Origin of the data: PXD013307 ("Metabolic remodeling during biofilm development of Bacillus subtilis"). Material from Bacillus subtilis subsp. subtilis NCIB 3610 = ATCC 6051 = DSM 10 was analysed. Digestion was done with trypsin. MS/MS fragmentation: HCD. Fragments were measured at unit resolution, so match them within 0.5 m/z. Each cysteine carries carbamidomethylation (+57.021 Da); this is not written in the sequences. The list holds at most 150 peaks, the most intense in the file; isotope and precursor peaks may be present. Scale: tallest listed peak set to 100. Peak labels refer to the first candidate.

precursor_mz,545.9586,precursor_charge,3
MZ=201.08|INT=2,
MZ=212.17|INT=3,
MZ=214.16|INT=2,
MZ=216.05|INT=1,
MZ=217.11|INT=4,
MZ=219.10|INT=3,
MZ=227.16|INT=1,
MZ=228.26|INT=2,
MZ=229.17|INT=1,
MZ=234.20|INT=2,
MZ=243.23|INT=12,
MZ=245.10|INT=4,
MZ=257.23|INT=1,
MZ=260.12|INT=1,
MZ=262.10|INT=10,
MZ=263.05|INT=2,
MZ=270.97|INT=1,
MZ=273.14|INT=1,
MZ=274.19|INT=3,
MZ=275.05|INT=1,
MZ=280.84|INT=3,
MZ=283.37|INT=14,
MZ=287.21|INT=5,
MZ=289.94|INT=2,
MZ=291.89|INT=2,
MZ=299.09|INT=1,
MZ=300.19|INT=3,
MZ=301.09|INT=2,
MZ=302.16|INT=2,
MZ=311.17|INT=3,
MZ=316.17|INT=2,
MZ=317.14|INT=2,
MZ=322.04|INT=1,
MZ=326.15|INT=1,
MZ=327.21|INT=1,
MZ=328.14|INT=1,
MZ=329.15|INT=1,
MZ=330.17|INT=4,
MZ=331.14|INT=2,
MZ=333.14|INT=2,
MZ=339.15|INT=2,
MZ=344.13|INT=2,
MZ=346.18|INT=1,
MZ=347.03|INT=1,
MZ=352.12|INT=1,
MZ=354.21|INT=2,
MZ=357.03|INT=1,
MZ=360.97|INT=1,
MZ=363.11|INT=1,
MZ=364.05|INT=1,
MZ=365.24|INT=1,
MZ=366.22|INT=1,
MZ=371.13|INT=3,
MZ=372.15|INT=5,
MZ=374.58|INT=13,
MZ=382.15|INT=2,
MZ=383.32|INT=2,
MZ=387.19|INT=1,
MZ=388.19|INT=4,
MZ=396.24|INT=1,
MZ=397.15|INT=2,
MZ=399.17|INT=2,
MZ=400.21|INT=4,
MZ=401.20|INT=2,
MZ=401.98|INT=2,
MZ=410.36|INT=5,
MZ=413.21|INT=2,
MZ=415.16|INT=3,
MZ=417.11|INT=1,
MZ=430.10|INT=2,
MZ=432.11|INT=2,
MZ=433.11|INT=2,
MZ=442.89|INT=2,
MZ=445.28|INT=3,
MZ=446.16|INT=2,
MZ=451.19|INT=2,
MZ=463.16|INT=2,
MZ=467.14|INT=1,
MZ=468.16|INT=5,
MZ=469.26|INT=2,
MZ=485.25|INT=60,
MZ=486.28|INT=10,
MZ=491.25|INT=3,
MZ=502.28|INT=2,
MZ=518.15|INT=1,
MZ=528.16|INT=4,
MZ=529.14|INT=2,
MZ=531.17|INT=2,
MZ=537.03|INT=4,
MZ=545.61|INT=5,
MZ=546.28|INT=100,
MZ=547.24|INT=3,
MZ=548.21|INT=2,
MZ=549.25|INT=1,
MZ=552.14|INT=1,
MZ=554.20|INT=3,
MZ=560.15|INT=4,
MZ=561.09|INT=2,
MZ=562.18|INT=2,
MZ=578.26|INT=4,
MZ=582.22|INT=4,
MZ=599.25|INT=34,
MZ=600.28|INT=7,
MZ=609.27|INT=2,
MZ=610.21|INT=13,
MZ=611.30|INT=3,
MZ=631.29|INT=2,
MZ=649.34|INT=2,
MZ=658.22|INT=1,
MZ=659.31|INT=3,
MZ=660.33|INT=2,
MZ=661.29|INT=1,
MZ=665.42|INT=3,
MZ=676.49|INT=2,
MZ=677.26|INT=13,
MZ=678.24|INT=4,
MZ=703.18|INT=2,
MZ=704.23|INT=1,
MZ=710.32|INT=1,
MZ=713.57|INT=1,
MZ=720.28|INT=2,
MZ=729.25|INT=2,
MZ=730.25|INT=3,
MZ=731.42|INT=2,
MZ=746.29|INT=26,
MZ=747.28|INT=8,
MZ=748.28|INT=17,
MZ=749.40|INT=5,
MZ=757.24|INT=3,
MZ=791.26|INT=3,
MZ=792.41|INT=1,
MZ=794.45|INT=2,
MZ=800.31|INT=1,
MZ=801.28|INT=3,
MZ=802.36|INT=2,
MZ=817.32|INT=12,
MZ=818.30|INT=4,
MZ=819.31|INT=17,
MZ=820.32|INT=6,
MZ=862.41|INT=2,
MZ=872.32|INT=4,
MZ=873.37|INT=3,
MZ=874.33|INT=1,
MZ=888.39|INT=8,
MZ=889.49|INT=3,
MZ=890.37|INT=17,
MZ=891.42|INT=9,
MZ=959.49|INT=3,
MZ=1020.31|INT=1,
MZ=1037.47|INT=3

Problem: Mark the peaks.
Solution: y2 = 274.19 | y3 = 388.19 | y4 = 485.25 | y4++ = 243.23 | y5 = 599.25 | y6 = 746.29 | y7 = 817.32 | y8 = 888.39 | y9 = 959.49 | b3 = 344.13 | b4 = 491.25 | b5 = 578.26 | b6 = 677.26 | b7 = 748.28 | b7++ = 374.58 | b8 = 819.31 | b8++ = 410.36 | b9 = 890.37 | b10 = 1037.47 | y4-NH3 = 468.16 | y4-NH3 isotope = 469.26 | y4 isotope = 486.28 | y5 isotope = 600.28 | b6 isotope = 678.24 | y6 isotope = 747.28 | b7 isotope = 749.40 | y7 isotope = 818.30 | b8 isotope = 820.32 | y8 isotope = 889.49 | b9 isotope = 891.42

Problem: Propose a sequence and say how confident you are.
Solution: KTNFSVAAAFNPNVR, secure

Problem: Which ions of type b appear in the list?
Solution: b3, b4, b5, b6, b7, b8, b9 and b10.

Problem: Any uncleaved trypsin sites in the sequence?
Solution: Count: 1. Location: after K1.

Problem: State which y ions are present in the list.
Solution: y2, y3, y4, y5, y6, y7, y8 and y9.

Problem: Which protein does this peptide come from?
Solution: Bifunctional homocysteine S-methyltransferase/5,10-methylenetetrahydrofolate reductase (yitJ, O06745), residues 456 to 470.